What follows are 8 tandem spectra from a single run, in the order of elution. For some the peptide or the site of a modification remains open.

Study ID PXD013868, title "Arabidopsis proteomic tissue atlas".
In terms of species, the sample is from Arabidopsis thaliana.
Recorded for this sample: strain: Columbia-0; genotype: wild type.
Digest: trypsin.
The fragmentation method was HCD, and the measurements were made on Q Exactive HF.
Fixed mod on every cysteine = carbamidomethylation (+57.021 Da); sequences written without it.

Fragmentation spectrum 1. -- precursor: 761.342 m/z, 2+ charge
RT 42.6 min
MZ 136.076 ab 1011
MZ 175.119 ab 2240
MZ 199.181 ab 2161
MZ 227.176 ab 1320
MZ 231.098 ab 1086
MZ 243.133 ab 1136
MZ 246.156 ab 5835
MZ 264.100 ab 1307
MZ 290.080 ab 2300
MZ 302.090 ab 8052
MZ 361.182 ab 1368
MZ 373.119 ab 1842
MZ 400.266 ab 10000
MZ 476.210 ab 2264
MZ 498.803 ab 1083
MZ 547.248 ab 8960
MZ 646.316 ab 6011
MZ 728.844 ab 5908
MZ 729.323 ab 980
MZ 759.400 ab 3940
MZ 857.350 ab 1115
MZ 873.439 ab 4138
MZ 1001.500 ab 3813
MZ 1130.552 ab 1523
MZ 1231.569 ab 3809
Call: ECTEQNLVADDAR with an M+1 precursor [very strong]
Explained intensity: 56% | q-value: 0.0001 | Neutral mass: 1520.669 Da (M+1 peak) | Order not fixed by the main ion series: E1-C2
Identified fragments: 175.119 (y1 +R) | 246.156 (y2 +A) | 361.182 (y3 +D) | 476.210 (y4 +D) | 547.248 (y5 +A) | 646.316 (y6 +V) | 759.400 (y7 +L) | 873.439 (y8 +N) | 1001.500 (y9 +Q) | 1130.552 (y10 +E) | 290.080 (b2 +EC) | 373.119 (b3-H2O) | 857.350 (b7-H2O) | 231.098 (int TE)

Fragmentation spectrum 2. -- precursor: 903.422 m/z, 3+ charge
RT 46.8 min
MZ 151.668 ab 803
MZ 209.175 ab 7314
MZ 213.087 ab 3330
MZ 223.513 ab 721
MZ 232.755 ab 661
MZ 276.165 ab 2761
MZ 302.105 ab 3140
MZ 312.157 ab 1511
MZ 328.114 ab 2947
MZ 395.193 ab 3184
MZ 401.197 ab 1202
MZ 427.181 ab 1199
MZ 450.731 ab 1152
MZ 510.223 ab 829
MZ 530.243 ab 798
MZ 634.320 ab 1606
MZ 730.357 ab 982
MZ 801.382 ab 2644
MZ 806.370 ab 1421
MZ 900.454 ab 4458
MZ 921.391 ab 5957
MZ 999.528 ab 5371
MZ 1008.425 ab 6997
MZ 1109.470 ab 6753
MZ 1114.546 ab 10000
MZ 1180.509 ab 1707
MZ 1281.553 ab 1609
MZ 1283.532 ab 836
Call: RQSTQEAVVDPDVTATSN(+0.98)GDASAETR with an M+2 precursor [strong]
Explained intensity: 78% | Neutral mass: 2707.244 Da (M+2 peak) | Order not fixed by the main ion series: R1-E6, P11-V13, G19-D20, A21-E24, T25-R26
Identified fragments: 276.165 (y2 +TR) | 634.320 (y6) | 806.370 (y8 +GD) | 921.391 (y9 +N(+0.98)) | 1008.425 (y10 +S) | 1109.470 (y11 +T) | 1180.509 (y12 +A) | 1281.553 (y13 +T) | 730.357 (b6) | 801.382 (b7 +A) | 401.197 (b7++) | 900.454 (b8 +V) | 450.731 (b8++) | 999.528 (b9 +V) | 1114.546 (b10 +D) | 213.087 (int DP) | 312.157 (int VDP) | 328.114 (int DPD) | 427.181 (int VDPD)

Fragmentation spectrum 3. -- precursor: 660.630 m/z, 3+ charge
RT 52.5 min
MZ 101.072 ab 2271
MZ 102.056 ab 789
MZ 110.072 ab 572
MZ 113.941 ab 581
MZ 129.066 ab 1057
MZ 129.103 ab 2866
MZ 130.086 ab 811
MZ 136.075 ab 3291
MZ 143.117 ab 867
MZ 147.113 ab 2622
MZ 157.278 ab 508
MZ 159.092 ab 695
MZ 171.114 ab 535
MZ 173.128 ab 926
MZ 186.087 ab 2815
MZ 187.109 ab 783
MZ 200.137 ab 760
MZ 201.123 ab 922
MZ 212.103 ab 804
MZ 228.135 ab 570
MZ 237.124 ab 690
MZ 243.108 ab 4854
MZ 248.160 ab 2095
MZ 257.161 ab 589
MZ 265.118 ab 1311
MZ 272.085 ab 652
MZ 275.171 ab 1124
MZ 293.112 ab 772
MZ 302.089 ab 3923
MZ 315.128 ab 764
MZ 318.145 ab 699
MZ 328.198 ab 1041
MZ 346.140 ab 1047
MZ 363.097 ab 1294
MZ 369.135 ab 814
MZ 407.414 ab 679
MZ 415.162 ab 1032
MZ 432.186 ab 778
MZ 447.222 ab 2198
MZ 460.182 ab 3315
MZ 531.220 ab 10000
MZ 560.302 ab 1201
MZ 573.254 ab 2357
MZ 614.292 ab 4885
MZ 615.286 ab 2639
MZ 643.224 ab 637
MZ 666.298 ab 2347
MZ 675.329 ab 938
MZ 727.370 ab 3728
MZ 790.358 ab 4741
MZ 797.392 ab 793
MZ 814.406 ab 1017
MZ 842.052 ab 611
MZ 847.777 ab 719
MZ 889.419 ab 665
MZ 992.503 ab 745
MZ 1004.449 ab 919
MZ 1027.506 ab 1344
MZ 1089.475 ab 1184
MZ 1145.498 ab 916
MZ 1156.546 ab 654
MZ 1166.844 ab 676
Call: RPGSSEISCDVDDIGDQK with an M+2 precursor [very strong]
Explained intensity: 35% | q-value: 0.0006 | Neutral mass: 1978.868 Da (M+2 peak) | Order not fixed by the main ion series: R1-E6, G15-D16
Identified fragments: 147.113 (y1 +K) | 275.171 (y2 +Q) | 447.222 (y4 +GD) | 560.302 (y5 +I) | 675.329 (y6 +D) | 790.358 (y7 +D) | 889.419 (y8 +V) | 1004.449 (y9 +D) | 614.292 (b6) | 727.370 (b7 +I) | 814.406 (b8 +S) | 1089.475 (b10 +CD) | 129.103 (y1-H2O) | 130.086 (y1-NH3) | 257.161 (y2-H2O) | 797.392 (b8-NH3) | 363.097 (int SCD) | 101.072 (imm(Q)) | 102.056 (imm(E))

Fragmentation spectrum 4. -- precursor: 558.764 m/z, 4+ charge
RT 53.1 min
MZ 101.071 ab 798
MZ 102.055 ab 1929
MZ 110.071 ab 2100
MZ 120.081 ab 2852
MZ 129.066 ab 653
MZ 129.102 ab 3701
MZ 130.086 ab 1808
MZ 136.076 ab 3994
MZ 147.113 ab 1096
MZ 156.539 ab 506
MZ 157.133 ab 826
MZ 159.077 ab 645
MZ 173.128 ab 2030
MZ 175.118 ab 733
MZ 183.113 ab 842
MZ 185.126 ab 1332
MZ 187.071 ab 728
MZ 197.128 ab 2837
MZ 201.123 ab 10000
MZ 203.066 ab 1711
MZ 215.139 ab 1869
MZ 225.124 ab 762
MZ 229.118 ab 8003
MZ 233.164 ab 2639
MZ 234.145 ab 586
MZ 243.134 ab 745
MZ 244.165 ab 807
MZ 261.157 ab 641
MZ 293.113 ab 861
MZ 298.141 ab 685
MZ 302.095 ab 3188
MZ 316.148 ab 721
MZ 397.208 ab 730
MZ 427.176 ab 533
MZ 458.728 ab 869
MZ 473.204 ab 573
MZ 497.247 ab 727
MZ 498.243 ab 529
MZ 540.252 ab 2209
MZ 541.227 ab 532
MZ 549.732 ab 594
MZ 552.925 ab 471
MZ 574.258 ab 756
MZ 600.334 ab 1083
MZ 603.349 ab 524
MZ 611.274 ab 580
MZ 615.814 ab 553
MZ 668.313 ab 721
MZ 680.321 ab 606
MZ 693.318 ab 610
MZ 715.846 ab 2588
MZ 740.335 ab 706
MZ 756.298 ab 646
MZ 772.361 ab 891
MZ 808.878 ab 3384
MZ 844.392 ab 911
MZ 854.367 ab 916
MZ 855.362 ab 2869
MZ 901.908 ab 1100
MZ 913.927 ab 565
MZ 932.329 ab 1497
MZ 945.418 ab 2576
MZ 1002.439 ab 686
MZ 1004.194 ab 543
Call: VELSDAGEAEKLM(+15.99)DSDKYSK with an M+1 precursor [very strong]
Explained intensity: 55% | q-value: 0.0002 | Neutral mass: 2231.027 Da (M+1 peak) | Order not fixed by the main ion series: V1-E2, G7-E8, E10-K17
Identified fragments: 147.113 (y1 +K) | 234.145 (y2 +S) | 397.208 (y3 +Y) | 680.321 (y11++) | 715.846 (y12++ +A) | 808.878 (y14++ +GE) | 844.392 (y15++ +A) | 901.908 (y16++ +D) | 945.418 (y17++ +S) | 668.313 (y18+++ +L) | 229.118 (b2 +VE) | 129.102 (y1-H2O) | 130.086 (y1-NH3) | 201.123 (a2) | 101.071 (int AG-CO) | 129.066 (int AG) | 159.077 (int DA-CO) | 187.071 (int DA) | 203.066 (int SD) | 215.139 (int EL-CO) | 225.124 (int EL-H2O) | 243.134 (int EL) | 298.141 (int LSD-H2O) | 316.148 (int LSD) | 102.055 (imm(E)) | 136.076 (imm(Y))

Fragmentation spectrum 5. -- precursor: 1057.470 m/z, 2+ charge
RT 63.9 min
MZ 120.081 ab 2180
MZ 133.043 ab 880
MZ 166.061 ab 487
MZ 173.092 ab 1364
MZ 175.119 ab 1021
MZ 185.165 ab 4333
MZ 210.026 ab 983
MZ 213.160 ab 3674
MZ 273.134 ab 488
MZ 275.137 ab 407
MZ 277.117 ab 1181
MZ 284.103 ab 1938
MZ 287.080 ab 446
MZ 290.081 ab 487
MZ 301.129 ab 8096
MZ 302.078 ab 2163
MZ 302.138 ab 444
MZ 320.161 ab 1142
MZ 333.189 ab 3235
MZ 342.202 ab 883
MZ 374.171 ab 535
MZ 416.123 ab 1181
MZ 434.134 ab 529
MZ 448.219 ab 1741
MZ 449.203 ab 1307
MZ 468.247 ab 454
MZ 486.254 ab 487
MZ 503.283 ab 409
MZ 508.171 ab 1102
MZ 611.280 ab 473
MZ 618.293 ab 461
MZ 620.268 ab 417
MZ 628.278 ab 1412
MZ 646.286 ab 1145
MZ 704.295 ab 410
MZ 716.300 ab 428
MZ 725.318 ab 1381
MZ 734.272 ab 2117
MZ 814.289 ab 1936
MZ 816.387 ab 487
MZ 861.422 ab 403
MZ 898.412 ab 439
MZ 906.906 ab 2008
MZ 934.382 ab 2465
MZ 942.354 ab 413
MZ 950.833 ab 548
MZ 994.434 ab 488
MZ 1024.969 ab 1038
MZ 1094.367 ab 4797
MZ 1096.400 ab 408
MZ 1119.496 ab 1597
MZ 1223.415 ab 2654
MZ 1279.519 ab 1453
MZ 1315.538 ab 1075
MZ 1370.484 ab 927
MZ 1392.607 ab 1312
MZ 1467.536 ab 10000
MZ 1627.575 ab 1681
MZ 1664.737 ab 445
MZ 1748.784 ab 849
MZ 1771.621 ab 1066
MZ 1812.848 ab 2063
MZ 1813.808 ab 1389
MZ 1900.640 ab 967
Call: no confident match
Neutral mass: 2112.925 Da

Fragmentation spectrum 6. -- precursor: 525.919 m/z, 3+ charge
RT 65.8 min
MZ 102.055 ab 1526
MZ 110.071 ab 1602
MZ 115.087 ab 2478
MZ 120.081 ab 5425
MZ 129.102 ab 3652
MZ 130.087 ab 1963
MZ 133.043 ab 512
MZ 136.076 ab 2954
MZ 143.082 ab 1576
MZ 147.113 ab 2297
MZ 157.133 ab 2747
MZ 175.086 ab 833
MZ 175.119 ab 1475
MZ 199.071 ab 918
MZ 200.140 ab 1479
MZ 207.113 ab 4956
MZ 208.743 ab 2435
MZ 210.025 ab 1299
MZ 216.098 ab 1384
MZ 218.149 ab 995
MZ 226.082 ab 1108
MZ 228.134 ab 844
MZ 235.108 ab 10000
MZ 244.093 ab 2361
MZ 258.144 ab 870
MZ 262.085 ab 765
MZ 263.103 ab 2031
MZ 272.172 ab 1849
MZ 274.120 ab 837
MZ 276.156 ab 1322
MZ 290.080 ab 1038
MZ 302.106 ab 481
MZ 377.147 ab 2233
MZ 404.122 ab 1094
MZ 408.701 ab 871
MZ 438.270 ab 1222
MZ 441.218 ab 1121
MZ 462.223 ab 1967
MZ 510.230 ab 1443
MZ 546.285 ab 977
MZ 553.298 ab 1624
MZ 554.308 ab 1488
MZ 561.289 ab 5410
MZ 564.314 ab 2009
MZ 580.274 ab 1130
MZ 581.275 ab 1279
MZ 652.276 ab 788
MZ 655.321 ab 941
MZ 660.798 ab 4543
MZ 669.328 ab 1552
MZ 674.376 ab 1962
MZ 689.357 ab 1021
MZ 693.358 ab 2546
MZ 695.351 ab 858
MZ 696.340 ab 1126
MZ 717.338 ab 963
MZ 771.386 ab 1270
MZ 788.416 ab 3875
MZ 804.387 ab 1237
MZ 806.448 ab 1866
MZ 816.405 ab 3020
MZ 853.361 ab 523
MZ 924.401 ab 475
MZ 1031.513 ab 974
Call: AAICENIN(+0.98)HYIEK [strong]
Explained intensity: 26% | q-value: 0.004 | Neutral mass: 1574.735 Da | Order not fixed by the main ion series: C4-E5, N6-I7, H9-I11
Identified fragments: 147.113 (y1 +K) | 276.156 (y2 +E) | 689.357 (y5 +HYI) | 804.387 (y6 +N(+0.98)) | 1031.513 (y8 +NI) | 660.798 (y10++ +CE) | 717.338 (y11++ +I) | 143.082 (b2 +AA) | 129.102 (y1-H2O) | 130.087 (y1-NH3) | 258.144 (y2-H2O) | 115.087 (a2) | 404.122 (int CEN) | 102.055 (imm(E)) | 110.071 (imm(H)) | 133.043 (imm(C(cam))) | 136.076 (imm(Y))

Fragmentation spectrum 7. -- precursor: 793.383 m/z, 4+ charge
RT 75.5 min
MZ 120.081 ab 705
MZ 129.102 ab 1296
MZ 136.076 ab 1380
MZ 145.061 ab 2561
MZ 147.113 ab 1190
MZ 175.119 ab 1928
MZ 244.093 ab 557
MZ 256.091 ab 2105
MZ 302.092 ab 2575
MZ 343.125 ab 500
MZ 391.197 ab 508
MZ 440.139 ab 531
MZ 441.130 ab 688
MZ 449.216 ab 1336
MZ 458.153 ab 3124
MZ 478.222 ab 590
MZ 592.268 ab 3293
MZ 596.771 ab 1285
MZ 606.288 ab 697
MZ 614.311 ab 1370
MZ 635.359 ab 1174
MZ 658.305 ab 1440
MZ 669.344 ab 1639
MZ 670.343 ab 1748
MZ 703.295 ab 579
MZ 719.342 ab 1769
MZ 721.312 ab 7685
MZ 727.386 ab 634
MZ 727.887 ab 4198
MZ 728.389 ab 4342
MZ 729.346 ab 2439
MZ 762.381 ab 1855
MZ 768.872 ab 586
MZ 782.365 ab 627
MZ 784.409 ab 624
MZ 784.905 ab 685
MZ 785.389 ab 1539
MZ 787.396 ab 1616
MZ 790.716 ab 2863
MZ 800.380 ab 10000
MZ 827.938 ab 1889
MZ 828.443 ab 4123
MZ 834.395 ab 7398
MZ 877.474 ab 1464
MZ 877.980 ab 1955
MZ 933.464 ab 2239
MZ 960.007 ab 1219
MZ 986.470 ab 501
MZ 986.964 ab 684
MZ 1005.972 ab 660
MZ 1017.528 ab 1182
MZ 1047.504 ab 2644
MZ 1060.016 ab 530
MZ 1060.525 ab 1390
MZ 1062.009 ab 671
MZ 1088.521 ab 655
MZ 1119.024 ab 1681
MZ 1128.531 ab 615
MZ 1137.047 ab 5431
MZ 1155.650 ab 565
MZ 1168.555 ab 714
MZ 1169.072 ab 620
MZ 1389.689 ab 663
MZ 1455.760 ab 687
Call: AADKDLDAPPGFDSGSHVQTLNVLENSSER with an M+1 precursor [very strong]
Explained intensity: 54% | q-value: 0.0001 | Neutral mass: 3169.503 Da (M+1 peak) | Order not fixed by the main ion series: A1-L6, D13-V18, Q19-L21, S28-E29
Identified fragments: 175.119 (y1 +R) | 391.197 (y3 +SE) | 478.222 (y4 +S) | 592.268 (y5 +N) | 721.312 (y6 +E) | 834.395 (y7 +L) | 933.464 (y8 +V) | 1047.504 (y9 +N) | 1389.689 (y12 +QTL) | 986.470 (y18++) | 1060.016 (y19++ +F) | 1088.521 (y20++ +G) | 1137.047 (y21++ +P) | 790.716 (y22+++ +P) | 614.311 (b6) | 729.346 (b7 +D) | 800.380 (b8 +A) | 449.216 (b9++ +P) | 1062.009 (b21++) | 1119.024 (b22++ +N) | 1168.555 (b23++ +V) | 703.295 (y6-H2O) | 1128.531 (y21-NH3++) | 782.365 (b8-H2O) | 145.061 (int SG) | 244.093 (int EN) | 120.081 (imm(F)) | 986.964 (y18++ isotope) | 1060.525 (y19++ isotope)

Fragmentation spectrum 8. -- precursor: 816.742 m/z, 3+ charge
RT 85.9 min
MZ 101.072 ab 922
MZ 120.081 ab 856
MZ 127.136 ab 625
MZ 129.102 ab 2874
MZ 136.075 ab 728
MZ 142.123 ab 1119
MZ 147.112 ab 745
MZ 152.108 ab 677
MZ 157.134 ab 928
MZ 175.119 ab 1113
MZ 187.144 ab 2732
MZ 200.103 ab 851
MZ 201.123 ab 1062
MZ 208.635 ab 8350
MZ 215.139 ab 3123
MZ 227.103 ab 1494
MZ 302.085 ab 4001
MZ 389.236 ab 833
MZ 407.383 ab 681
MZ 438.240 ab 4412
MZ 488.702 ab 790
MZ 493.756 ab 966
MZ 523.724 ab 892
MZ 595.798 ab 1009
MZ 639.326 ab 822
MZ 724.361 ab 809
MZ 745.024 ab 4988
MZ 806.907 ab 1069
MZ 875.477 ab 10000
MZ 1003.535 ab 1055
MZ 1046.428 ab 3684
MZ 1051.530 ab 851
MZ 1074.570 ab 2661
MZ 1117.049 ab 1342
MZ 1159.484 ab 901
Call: LTPEEM(+15.99)TELEAIAQPGFVKGDR with an M+1 precursor [weak]
Neutral mass: 2447.204 Da (M+1 peak)
Identified fragments: 175.119 (y1 +R) | 875.477 (y8) | 438.240 (y8++) | 1003.535 (y9 +Q) | 1074.570 (y10 +A) | 1117.049 (y20++) | 215.139 (b2 +LT) | 493.756 (y9-NH3++) | 187.144 (a2) | 200.103 (int AQ) | 227.103 (int PE) | 101.072 (imm(Q)) | 120.081 (imm(F))